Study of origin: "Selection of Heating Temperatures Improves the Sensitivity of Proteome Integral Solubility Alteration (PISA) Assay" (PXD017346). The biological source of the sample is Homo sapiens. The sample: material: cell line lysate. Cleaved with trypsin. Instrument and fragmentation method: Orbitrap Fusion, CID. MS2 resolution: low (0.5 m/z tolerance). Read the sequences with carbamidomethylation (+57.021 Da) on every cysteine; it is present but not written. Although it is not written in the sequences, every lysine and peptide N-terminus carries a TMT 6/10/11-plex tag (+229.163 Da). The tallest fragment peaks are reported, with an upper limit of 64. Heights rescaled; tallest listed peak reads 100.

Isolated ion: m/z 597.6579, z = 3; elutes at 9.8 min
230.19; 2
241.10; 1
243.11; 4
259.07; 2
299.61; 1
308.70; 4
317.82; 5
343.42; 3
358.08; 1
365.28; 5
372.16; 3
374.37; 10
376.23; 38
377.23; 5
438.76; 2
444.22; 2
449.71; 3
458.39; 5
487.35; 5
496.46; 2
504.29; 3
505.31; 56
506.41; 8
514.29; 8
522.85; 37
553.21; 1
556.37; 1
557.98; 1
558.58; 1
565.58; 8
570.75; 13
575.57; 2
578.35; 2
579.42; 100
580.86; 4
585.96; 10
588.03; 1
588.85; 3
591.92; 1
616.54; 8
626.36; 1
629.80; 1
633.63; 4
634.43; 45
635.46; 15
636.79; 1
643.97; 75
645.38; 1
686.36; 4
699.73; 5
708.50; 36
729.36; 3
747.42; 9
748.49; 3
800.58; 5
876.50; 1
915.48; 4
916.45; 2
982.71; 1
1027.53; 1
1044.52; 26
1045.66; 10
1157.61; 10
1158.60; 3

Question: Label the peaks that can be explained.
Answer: 317.82: y(3) 2+, 374.37: y(4) 2+, 376.23: y(1), 377.23: y(1) isotope, 444.22: b(2), 458.39: b(6) 2+, 505.31: y(2), 506.41: y(2) isotope, 522.85: b(7) 2+, 570.75: b(8)-H2O 2+ or b(8)-NH3 2+, 579.42: b(8) 2+, 634.43: y(3), 635.46: y(3) isotope, 643.97: b(9) 2+, 686.36: b(4), 708.50: b(10) 2+, 729.36: y(4)-H2O, 747.42: y(4), 748.49: y(4) isotope, 800.58: b(5), 876.50: y(5), 915.48: b(6), 916.45: b(6) isotope, 1044.52: b(7), 1045.66: b(7) isotope, 1157.61: b(8), 1158.60: b(8) isotope

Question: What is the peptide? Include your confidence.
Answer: LTNQNDELEEK
Posterior probability: 99%

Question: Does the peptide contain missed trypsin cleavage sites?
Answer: The peptide contains none.